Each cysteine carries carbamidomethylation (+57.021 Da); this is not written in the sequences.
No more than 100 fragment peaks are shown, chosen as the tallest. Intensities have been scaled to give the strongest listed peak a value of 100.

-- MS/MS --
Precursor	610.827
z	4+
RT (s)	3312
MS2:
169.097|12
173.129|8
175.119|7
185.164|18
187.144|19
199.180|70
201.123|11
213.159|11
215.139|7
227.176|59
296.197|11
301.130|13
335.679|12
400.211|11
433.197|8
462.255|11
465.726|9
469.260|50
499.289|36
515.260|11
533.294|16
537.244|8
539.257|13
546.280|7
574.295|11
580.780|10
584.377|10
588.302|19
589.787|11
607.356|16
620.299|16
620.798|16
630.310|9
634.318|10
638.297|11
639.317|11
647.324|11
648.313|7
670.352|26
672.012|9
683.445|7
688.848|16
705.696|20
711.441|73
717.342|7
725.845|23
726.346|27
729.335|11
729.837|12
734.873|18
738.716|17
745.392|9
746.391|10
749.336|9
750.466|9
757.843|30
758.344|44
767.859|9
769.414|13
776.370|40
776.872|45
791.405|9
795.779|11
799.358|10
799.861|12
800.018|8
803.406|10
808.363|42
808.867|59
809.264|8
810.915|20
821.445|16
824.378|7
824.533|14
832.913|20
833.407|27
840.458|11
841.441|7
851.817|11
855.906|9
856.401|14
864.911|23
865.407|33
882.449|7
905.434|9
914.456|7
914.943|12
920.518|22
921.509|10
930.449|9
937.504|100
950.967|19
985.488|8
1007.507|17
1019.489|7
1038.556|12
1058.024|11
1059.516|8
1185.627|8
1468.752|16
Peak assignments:
* 462.255 = y4
* 533.294 = y5 +A
* 670.352 = y6 +H
* 335.679 = y6++
* 769.414 = y7 +V
* 840.458 = y8 +A
* 937.504 = y9 +P
* 469.260 = y9++
* 1038.556 = y10 +T
* 1185.627 = y11 +F
* 1468.752 = y14 +PAD
* 734.873 = y14++
* 803.406 = y15++ +H
* 950.967 = y18++ +ASH
* 634.318 = y18+++
* 1007.507 = y19++ +L
* 672.012 = y19+++
* 1058.024 = y20++ +T
* 705.696 = y20+++
* 738.716 = y21+++ +V
* 227.176 = b2 +LL
* 199.180 = a2
* 433.197 = ASHH internal
Proposed peptide: LLVTLASHHPADFTPAVHASLDK, probability 99%
Mods: none
Intensity explained: 31%
Cleavages seen: 14 of 22
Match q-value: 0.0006
Specificity: one end was not made by the enzyme
Order taken from the database: A6-H8, P10-D12, S20-K23

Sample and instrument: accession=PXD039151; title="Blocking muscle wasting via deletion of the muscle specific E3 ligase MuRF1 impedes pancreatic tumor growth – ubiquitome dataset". Organism(s): Mus musculus. The study asks whether the muscle-specific E3 ubiquitin ligase MuRF1 is required for muscle wasting caused by pancreatic cancer. Wild-type and MuRF1 knockout mice received orthotopic KPC pancreatic tumor cells or saline (sham), and tibialis anterior muscles were collected over tumor progression. This dataset covers the ubiquitinome, measured on pooled muscle samples per group. Sample details: material: tibialis anterior muscle (pooled); extract: diGly (K-ε-GG) ubiquitin remnant peptide enrichment. Digestion protease: trypsin. Spectra from Orbitrap Fusion Lumos, fragmentation method HCD.